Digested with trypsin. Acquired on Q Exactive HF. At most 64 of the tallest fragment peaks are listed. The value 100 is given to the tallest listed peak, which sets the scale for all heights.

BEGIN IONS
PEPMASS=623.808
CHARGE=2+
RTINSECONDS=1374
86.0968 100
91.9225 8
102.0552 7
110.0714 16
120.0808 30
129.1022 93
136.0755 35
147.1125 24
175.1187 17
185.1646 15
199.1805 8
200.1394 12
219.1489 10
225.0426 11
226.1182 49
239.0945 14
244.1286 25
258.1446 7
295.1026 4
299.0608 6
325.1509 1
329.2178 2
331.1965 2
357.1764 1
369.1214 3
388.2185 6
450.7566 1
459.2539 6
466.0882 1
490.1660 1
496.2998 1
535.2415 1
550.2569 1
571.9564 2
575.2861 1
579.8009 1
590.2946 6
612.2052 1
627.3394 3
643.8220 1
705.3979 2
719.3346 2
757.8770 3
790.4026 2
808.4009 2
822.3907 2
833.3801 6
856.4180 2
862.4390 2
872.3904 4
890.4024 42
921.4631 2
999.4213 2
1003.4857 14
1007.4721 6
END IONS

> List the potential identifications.
- GSVIGNEMAGSPK, 0.99

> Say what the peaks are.
147.1125 (y(1)+) | 331.1965 (y(3)+) | 388.2185 (y(4)+) | 459.2539 (y(5)+) | 590.2946 (y(6)+) | 719.3346 (y(7)+) | 833.3801 (y(8)+) | 890.4024 (y(9)+) | 1003.4857 (y(10)+) | 244.1286 (b(3)+) | 129.1022 (y(1)-H2O+) | 872.3904 (y(9)-H2O+) | 226.1182 (b(3)-H2O+) | 86.0968 (imm L/I) | 102.0552 (imm E)

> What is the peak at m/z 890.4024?
That peak, m/z 890.4024, is y(9)+: the last 9 residues (GNEMAGSPK), charge 1+.